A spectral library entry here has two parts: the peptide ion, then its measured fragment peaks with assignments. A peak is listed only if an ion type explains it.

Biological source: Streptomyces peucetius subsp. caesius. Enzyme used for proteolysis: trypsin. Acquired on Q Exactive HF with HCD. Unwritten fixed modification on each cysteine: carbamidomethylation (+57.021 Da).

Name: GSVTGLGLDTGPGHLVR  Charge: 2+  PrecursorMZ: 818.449
143.118 (rel. int. 100) = GL-CO internal
158.093 (rel. int. 91) = y1-NH3
171.113 (rel. int. 146) = GL internal
173.129 (rel. int. 125) = VT-CO internal
175.119 (rel. int. 849) = y1
201.123 (rel. int. 220) = VT internal
226.119 (rel. int. 344) = b3-H2O
228.135 (rel. int. 109) = GLG internal
240.135 (rel. int. 147) = VTG-H2O internal
244.130 (rel. int. 142) = b3
258.144 (rel. int. 89) = VTG internal
272.161 (rel. int. 101) = TGL internal
274.105 (rel. int. 106) = DTG internal
274.188 (rel. int. 533) = y2
327.168 (rel. int. 111) = b4-H2O
384.189 (rel. int. 145) = b5-H2O
497.276 (rel. int. 113) = b6-H2O
678.404 (rel. int. 200) = y6
735.428 (rel. int. 286) = y7
836.475 (rel. int. 543) = y8
951.502 (rel. int. 581) = y9
1064.593 (rel. int. 250) = y10
1121.609 (rel. int. 999) = y11
1234.692 (rel. int. 184) = y12
1291.714 (rel. int. 311) = y13
1392.762 (rel. int. 142) = y14
1393.772 (rel. int. 148) = y14 isotope
Confidence: 99%

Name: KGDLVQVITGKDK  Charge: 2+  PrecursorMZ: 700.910
129.103 (rel. int. 999) = y1-H2O
130.087 (rel. int. 181) = y1-NH3
147.113 (rel. int. 225) = y1
169.097 (rel. int. 106) = b2-NH3
186.124 (rel. int. 285) = b2
262.140 (rel. int. 352) = y2
283.138 (rel. int. 82) = b3-H2O
286.141 (rel. int. 118) = GDL internal
287.173 (rel. int. 94) = TGK internal
301.150 (rel. int. 267) = b3
341.218 (rel. int. 82) = LVQ internal
386.239 (rel. int. 136) = a4
402.197 (rel. int. 92) = TGKD internal
414.238 (rel. int. 91) = b4
447.258 (rel. int. 159) = y4
485.310 (rel. int. 224) = a5
513.307 (rel. int. 181) = b5
548.306 (rel. int. 395) = y5
627.857 (rel. int. 124) = b12^2+
661.389 (rel. int. 252) = y6
692.405 (rel. int. 135) = prec-NH3^2+
740.432 (rel. int. 118) = b7
760.460 (rel. int. 210) = y7
853.513 (rel. int. 117) = b8
888.516 (rel. int. 229) = y8
954.571 (rel. int. 98) = b9
987.587 (rel. int. 195) = y9
1254.706 (rel. int. 90) = b12
1272.720 (rel. int. 210) = y12
Confidence: 99%

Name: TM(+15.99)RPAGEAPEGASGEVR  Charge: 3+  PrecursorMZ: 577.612
175.119 (rel. int. 999) = y1
274.188 (rel. int. 360) = y2
284.126 (rel. int. 243) = PEG internal
394.183 (rel. int. 155) = y8-NH3^2+
451.225 (rel. int. 202) = y9^2+
547.283 (rel. int. 299) = y5
618.323 (rel. int. 201) = y6
675.341 (rel. int. 550) = y7
695.346 (rel. int. 197) = b7-CH4SO
759.341 (rel. int. 429) = b7
766.380 (rel. int. 235) = b8-CH4SO
804.383 (rel. int. 525) = y8
830.380 (rel. int. 321) = b8
901.449 (rel. int. 229) = y9
Confidence: 99%